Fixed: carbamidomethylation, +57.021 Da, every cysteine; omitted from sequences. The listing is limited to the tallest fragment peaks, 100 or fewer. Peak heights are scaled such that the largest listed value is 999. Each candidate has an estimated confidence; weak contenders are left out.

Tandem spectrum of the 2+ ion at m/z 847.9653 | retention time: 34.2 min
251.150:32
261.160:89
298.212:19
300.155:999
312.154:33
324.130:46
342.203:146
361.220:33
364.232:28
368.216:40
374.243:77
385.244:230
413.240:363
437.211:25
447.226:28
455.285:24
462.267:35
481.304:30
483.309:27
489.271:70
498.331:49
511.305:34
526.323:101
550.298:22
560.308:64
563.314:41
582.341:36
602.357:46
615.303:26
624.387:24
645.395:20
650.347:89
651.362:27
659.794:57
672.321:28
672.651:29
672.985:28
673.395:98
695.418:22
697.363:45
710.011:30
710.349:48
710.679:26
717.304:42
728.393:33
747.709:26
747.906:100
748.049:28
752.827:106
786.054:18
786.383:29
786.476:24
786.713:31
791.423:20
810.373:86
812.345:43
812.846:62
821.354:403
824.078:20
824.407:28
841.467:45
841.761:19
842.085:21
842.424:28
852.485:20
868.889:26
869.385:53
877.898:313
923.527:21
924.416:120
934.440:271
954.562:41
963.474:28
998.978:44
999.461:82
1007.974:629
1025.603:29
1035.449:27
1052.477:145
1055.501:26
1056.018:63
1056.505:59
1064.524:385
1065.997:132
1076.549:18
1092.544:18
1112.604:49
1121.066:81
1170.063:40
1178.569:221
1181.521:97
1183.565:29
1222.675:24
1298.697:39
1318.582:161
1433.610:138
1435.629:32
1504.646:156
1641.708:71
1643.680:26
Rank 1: LSPVDASALLLTHMAR
Probability: 90%
Calculated mass: 1693.9185 Da
Error: -1.5 ppm
Cleavages seen: 9 of 15
Order not fixed by the main ion series: P3-V4, D5-A6, T12-R16
Peak labels: y5 615.303 | y6 728.393 | y14++ 747.906 | y15++ 791.423 | y7 841.467 | y8 954.562 | y9 1025.603 | y10 1112.604 | y12 1298.697
Probably mixed in: ALDILFILHADHEQNCSTTSVR, 3+, precursor 847.42. Ions: b3 300.155 | y3 361.220 | b4 413.240 | y4 462.267 | b5 526.323 | y5 563.314 | y6 650.347 | b6 673.395 | b7 786.476 | y7 810.373 | y8 924.416 | y9 1052.477 | y10 1181.521 | b11 1222.675 | y11 1318.582 | y12 1433.610 | y13 1504.646 | y14 1641.708

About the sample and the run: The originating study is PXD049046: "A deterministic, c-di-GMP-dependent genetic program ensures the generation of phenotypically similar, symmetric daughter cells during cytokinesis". Source organism: Myxococcus xanthus. Recorded for this sample: material: cells; treatment: biotin 100 µM and cephalexin 35 µg/ml; time: 4 h; medium: 1% CTT liquid medium; extract: streptavidin enrichment of biotinylated proteins, on-bead tryptic digest. Proteins were digested with trypsin. Peptides were fragmented with HCD and the spectra were recorded on Orbitrap Exploris 480.